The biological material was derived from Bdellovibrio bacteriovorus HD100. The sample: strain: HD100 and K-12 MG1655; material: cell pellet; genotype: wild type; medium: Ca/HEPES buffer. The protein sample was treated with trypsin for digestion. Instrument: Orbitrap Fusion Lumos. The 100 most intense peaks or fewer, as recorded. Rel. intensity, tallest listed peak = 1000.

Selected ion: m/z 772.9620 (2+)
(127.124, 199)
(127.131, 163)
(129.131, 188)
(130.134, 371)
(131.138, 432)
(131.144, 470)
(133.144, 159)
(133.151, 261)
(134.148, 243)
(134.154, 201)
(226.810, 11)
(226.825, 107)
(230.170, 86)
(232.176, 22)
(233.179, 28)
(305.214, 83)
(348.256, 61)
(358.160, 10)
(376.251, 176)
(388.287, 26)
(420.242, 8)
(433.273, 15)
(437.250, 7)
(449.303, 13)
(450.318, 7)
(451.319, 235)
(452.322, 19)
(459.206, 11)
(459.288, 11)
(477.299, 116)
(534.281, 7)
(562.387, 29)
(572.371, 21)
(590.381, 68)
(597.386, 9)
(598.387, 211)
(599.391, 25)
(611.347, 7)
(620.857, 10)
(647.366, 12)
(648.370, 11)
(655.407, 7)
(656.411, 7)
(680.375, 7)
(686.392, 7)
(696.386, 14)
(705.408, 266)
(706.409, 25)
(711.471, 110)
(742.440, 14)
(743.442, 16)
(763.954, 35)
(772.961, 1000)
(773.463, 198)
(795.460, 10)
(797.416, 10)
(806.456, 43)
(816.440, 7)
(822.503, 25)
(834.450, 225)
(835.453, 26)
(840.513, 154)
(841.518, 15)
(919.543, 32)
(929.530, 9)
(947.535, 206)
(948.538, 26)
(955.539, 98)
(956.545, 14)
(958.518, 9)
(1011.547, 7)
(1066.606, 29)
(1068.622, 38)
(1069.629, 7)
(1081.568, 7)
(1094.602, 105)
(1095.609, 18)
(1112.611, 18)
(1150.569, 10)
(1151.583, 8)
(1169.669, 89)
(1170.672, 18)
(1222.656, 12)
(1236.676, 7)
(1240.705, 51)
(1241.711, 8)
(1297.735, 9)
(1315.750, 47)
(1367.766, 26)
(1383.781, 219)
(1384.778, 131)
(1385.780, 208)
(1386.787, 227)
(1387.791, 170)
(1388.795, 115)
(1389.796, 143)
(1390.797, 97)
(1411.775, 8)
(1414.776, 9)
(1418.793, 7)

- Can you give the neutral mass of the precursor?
  1543.909 Da, found by subtracting 1.00728 from the m/z and multiplying the difference by 2.

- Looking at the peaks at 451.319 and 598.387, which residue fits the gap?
  Gap of 147.068 observed, consistent with residue mass 147.068 for phenylalanine (F).

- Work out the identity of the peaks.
  451.319 y1 | 598.387 y2 | 711.471 y3 | 840.513 y4 | 955.539 y5 | 1068.622 y6 | 1169.669 y7 | 376.251 b1 | 477.299 b2 | 590.381 b3 | 705.408 b4 | 834.450 b5 | 947.535 b6 | 1094.602 b7 | 822.503 y4-H2O | 459.288 b2-H2O | 572.371 b3-H2O | 816.440 b5-H2O | 929.530 b6-H2O | 348.256 a1 | 449.303 a2 | 562.387 a3 | 806.456 a5 | 919.543 a6 | 1066.606 a7 | 763.954 precursor-H2O++ | 772.961 precursor++ | 358.160 int IDE | 459.206 int TIDE | 305.214 cleaved tag | 127.124 reporter ion | 127.131 reporter ion | 129.131 reporter ion | 130.134 reporter ion | 131.138 reporter ion | 131.144 reporter ion | 133.144 reporter ion | 133.151 reporter ion | 134.148 reporter ion | 134.154 reporter ion | 452.322 y1 13C | 599.391 y2 13C | 706.409 b4 13C | 773.463 precursor++ 13C | 835.453 b5 13C | 841.518 y4 13C | 948.538 b6 13C | 956.545 y5 13C | 1069.629 y6 13C | 1095.609 b7 13C | 1170.672 y7 13C

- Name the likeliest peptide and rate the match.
    [+304.2071]-ATIDELFK[+304.2071] - 0.99